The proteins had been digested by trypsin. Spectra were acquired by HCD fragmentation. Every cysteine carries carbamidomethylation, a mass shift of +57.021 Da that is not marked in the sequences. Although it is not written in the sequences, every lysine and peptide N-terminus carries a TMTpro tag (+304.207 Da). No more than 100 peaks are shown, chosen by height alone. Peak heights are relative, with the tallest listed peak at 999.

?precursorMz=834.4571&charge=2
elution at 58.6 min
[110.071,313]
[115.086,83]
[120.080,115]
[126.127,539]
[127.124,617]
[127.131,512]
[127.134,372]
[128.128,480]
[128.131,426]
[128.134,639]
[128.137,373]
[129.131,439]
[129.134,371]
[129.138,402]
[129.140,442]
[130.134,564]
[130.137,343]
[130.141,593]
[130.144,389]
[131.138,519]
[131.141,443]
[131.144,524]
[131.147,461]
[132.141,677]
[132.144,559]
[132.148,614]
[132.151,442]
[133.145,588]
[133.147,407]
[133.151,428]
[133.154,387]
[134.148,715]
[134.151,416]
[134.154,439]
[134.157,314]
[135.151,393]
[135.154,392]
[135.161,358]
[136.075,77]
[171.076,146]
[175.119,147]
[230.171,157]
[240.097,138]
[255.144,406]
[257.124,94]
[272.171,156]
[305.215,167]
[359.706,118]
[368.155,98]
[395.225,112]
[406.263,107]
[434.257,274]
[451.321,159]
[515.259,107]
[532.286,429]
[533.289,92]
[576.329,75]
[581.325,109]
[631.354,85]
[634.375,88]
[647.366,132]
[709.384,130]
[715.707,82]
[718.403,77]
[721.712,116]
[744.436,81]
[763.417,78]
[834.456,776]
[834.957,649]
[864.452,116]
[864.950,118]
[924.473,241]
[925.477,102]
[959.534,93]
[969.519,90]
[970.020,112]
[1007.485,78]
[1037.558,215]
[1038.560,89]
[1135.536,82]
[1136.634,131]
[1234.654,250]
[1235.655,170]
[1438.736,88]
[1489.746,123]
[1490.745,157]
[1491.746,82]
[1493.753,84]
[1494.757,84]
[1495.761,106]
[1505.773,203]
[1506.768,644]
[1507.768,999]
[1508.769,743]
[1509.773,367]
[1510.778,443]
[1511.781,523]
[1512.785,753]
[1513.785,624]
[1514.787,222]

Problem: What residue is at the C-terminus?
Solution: Arginine, i.e. R.

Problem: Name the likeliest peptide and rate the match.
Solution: EFQTNLVPYPR
Chance of being right: 99%

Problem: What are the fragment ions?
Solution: 175.119 y1+, 272.171 y2+, 532.286 y4+, 631.354 y5+, 744.436 y6+, 959.534 y8+, 1234.654 y10+, 434.257 b1+, 581.325 b2+, 709.384 b3+, 924.473 b5+, 1037.558 b6+, 1136.634 b7+, 255.144 y2-NH3+, 515.259 y4-NH3+, 406.263 a1+, 834.456 p++, 120.080 imm F, 136.075 imm Y, 305.215 cleaved tag, 126.127 reporter, 127.124 reporter, 127.131 reporter, 127.134 reporter, 128.128 reporter, 128.131 reporter, 128.134 reporter, 128.137 reporter, 129.131 reporter, 129.134 reporter, 129.138 reporter, 129.140 reporter, 130.134 reporter, 130.137 reporter, 130.141 reporter, 130.144 reporter, 131.138 reporter, 131.141 reporter, 131.144 reporter, 131.147 reporter, 132.141 reporter, 132.144 reporter, 132.148 reporter, 132.151 reporter, 133.145 reporter, 133.147 reporter, 133.151 reporter, 133.154 reporter, 134.148 reporter, 134.151 reporter, 134.154 reporter, 134.157 reporter, 135.151 reporter, 135.154 reporter, 135.161 reporter, 533.289 y4+ iso1, 834.957 p++ iso1, 925.477 b5+ iso1, 1038.560 b6+ iso1, 1235.655 y10+ iso1